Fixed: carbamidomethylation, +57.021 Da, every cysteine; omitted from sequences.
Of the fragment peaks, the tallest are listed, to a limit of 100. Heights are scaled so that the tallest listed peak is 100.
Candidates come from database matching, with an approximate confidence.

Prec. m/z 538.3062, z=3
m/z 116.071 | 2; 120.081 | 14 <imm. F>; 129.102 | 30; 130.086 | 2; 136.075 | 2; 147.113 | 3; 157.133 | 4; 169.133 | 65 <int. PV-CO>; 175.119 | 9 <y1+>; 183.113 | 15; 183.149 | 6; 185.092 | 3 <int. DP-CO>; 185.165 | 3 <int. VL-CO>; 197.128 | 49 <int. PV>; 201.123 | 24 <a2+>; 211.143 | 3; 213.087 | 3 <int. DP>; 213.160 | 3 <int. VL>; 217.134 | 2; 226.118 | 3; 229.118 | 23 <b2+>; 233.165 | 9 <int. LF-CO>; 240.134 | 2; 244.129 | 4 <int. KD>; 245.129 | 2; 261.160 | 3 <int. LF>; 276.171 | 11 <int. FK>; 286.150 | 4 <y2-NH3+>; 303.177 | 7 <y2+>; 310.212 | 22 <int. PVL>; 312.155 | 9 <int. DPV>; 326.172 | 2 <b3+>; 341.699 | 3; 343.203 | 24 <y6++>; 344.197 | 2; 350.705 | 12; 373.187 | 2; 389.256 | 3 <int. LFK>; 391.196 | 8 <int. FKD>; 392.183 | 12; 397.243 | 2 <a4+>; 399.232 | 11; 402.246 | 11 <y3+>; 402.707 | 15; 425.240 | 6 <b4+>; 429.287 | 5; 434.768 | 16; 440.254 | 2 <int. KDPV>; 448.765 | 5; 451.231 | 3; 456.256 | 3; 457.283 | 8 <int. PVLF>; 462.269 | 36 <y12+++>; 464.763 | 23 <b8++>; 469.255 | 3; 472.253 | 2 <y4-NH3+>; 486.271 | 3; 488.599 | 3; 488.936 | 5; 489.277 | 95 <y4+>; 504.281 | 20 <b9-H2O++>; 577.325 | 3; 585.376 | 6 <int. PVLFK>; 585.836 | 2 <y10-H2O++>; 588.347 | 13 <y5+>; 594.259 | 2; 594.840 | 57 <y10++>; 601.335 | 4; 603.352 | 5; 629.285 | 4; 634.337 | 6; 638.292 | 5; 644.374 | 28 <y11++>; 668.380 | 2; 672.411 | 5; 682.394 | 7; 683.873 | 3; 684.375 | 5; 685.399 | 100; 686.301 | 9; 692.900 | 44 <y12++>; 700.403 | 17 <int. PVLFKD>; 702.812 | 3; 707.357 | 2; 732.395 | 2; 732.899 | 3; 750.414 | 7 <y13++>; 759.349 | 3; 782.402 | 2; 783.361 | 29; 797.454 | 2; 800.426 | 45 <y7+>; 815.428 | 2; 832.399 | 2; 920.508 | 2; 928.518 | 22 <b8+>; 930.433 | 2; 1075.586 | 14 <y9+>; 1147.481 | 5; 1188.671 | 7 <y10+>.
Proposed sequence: LDPVLFKDPVSVQR
Reliability: firm
Modified residues: none; Elemental formula: C74H121N19O21; Error: -1.0 ppm; Share of listed intensity explained: 66%; Cleavages seen: 12 of 13; Measured neutral mass: 1611.897 Da; Stretches of unproven order: F6-K7

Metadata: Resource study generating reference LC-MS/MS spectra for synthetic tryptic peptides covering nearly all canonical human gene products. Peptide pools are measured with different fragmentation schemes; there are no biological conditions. Recorded for this sample: run type: standard. Fragmentation: HCD. No biological sample was used; the peptides were synthesised.